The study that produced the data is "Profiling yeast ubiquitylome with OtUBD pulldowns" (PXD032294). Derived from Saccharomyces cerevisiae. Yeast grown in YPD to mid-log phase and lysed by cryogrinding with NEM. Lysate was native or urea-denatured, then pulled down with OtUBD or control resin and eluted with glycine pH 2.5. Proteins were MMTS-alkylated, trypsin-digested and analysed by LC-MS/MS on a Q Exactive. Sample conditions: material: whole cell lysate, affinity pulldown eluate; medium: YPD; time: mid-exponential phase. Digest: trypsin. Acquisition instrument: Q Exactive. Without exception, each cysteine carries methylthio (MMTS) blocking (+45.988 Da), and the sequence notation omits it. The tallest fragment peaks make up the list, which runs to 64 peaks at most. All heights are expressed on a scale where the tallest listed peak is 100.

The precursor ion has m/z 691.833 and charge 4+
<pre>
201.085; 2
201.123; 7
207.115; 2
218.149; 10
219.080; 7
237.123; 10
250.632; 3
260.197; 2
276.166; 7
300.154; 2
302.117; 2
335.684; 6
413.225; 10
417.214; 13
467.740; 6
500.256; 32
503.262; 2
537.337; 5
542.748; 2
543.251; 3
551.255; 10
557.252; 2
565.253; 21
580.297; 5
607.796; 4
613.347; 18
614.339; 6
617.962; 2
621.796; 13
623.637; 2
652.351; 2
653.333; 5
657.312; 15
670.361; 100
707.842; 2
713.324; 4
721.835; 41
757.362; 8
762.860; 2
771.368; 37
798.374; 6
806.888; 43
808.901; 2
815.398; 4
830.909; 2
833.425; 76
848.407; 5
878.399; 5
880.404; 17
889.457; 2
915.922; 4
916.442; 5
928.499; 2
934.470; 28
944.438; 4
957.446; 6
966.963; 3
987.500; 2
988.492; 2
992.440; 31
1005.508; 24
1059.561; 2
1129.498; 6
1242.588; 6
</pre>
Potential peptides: {"GVDRESYANHLAEVAM(ox)ATYGLSHTR": "high"}
Mods: oxidation on M16
Calculated mass: 2763.3035 Da
Explained intensity: 82%
Bonds covered: 15 of 24
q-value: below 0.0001
Protein's organism: Saccharomyces cerevisiae
Assigned peaks:
* 201.085 = int AE
* 201.123 = int LS
* 207.115 = y(3)^2
* 219.080 = int AM(ox)
* 250.632 = y(4)^2
* 276.166 = y(2)
* 300.154 = int AEV
* 335.684 = y(6)^2
* 413.225 = y(3)
* 417.214 = y(7)^2
* 467.740 = y(8)^2
* 500.256 = y(4)
* 503.262 = y(9)^2
* 565.253 = b(10)^2
* 621.796 = b(11)^2
* 652.351 = y(6)-H2O
* 657.312 = b(12)^2
* 670.361 = y(6)
* 713.324 = b(13)-NH3^2
* 721.835 = b(13)^2
* 762.860 = b(14)-NH3^2
* 771.368 = b(14)^2
* 798.374 = b(15)-NH3^2
* 806.888 = b(15)^2
* 833.425 = y(7)
* 878.399 = b(8)
* 880.404 = b(16)^2
* 915.922 = b(17)^2
* 934.470 = y(8)
* 957.446 = b(18)-H2O^2
* 987.500 = y(9)-H2O
* 992.440 = b(9)
* 1005.508 = y(9)
* 1129.498 = b(10)
* 1242.588 = b(11)